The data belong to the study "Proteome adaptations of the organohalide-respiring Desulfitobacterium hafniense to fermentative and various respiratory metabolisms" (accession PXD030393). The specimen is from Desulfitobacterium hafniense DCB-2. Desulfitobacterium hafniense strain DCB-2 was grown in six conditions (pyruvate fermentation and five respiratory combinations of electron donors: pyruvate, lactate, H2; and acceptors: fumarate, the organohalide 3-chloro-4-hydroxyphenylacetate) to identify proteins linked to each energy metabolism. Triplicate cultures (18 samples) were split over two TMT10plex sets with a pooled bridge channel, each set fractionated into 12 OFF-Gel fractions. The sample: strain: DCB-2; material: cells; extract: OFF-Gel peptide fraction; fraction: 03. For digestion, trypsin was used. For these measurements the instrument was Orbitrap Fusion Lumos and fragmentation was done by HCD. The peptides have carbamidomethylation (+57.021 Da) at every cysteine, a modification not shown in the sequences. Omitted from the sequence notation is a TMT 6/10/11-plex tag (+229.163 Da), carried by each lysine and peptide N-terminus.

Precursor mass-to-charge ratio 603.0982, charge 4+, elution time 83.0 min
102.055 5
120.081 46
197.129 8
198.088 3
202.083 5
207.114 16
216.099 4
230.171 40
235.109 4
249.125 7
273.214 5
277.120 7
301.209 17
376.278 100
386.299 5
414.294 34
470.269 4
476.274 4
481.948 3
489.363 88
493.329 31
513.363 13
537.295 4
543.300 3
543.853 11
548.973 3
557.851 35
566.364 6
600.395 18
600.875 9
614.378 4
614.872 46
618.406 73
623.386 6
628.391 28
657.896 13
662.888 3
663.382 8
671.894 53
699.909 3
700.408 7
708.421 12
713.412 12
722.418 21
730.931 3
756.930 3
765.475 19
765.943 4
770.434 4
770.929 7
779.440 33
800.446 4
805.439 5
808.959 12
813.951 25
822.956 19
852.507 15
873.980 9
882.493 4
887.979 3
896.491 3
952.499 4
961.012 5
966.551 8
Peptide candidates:
1. AIVDKENNTNSFEIK, 99%
Modifications: only the fixed ones; Theoretical neutral mass: 2408.3520 Da; Matched intensity: 86%; Bond coverage: 14 of 14; Precursor neutral mass: 2408.364 Da; Termini: one end was not made by the enzyme; Order not fixed by the main ion series: none
Fragment ions:
m/z 376.28: y1
m/z 489.36: y2
m/z 618.41: y3
m/z 765.48: y4
m/z 852.51: y5
m/z 966.55: y6
m/z 301.21: b1
m/z 414.29: b2
m/z 513.36: b3
m/z 628.39: b4
m/z 493.33: b5²⁺
m/z 557.85: b6²⁺
m/z 614.87: b7²⁺
m/z 671.89: b8²⁺
m/z 722.42: b9²⁺
m/z 779.44: b10²⁺
m/z 822.96: b11²⁺
m/z 896.49: b12²⁺
m/z 961.01: b13²⁺
m/z 600.40: y3-H2O
m/z 882.49: y11-H2O²⁺
m/z 662.89: b8-H2O²⁺
m/z 663.38: b8-NH3²⁺
m/z 713.41: b9-H2O²⁺
m/z 770.43: b10-H2O²⁺
m/z 770.93: b10-NH3²⁺
m/z 813.95: b11-H2O²⁺
m/z 887.98: b12-NH3²⁺
m/z 952.50: b13-NH3²⁺
m/z 273.21: a1
m/z 386.30: a2
m/z 198.09: NT-H2O internal
m/z 202.08: NS internal
m/z 207.11: SF-CO internal
m/z 216.10: NT internal
m/z 235.11: SF internal
m/z 249.13: FE-CO internal
m/z 277.12: FE internal
m/z 102.06: imm E
m/z 120.08: imm F
m/z 230.17: tag ion